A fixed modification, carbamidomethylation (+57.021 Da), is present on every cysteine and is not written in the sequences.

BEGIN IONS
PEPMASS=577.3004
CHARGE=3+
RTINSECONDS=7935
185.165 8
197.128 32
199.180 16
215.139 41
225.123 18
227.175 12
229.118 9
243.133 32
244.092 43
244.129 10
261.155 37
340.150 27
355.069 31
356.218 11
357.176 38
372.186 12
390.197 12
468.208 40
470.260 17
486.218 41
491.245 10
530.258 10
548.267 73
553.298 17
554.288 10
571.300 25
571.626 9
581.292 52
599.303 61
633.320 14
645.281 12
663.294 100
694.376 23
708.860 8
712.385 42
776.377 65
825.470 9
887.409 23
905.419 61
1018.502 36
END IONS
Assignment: EIDQILIELDGTENK 0.95
Molecular formula: C74H124N18O29 | Calculated monoisotopic mass: 1728.8782 Da | Precursor error: +0.7 ppm | Bond coverage: 11 of 14 | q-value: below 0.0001 | Protein match: Enolase (eno, O66778) | Protein positions: 89-103 | Species: Aquifex aeolicus | Precursor neutral mass: 1728.879 Da
Assigned peaks: y2 (261.155); y3 (390.197); y4 (491.245); y5 (548.267); y6 (663.294); y7 (776.377); y8 (905.419); y9 (1018.502); b2 (243.133); b4 (486.218); b5 (599.303); b6 (712.385); b7 (825.470); y2-NH3 (244.129); y3-H2O (372.186); y5-H2O (530.258); y6-H2O (645.281); y8-H2O (887.409); b2-H2O (225.123); b3-H2O (340.150); b4-H2O (468.208); b5-H2O (581.292); b6-H2O (694.376); a2 (215.139); precursor-H2O(3+) (571.300); precursor-NH3(3+) (571.626); internal IL-CO (199.180); internal IL (227.175); internal ID (229.118); internal DQ (244.092); internal LIE (356.218); internal IDQ (357.176); internal IDQI (470.260)

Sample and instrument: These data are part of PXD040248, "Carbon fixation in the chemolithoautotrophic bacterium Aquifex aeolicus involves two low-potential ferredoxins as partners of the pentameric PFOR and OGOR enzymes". Sample source (organism): Aquifex aeolicus. Experimental condition: strain: VF5; material: cells; medium: SME mineral medium with H2/CO2 and thiosulfate; time: late exponential phase; extract: soluble fraction. The protease used was trypsin. Run on Q Exactive, fragmented with HCD.